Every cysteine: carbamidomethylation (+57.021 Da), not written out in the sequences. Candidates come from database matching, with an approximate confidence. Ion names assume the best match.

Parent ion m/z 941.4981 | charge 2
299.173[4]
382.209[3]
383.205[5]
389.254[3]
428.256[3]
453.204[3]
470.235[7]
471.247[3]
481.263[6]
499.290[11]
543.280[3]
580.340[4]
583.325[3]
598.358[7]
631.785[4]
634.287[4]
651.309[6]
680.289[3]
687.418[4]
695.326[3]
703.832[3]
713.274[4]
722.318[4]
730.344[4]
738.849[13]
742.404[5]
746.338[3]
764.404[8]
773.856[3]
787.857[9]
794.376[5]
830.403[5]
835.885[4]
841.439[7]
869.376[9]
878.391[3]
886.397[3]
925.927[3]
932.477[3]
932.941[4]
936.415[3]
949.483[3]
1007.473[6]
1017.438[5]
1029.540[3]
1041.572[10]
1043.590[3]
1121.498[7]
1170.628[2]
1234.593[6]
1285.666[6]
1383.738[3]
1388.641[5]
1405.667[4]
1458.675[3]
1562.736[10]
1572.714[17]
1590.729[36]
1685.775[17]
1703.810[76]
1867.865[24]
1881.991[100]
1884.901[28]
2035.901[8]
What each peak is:
299.173	b4
382.209	b5-H2O
389.254	y3
499.290	b6
598.358	b7
841.439	b10
1041.572	y10
1383.738	y14
Matches:
- AAGVTVVN[Deamidated]GAPGSNPTVTIR [0.25]
- anything else [0.75]

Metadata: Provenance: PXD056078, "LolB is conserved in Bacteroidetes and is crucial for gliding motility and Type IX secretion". Biological source: Flavobacterium johnsoniae. The protein sample was treated with trypsin for digestion. Source instrument: timsTOF Pro.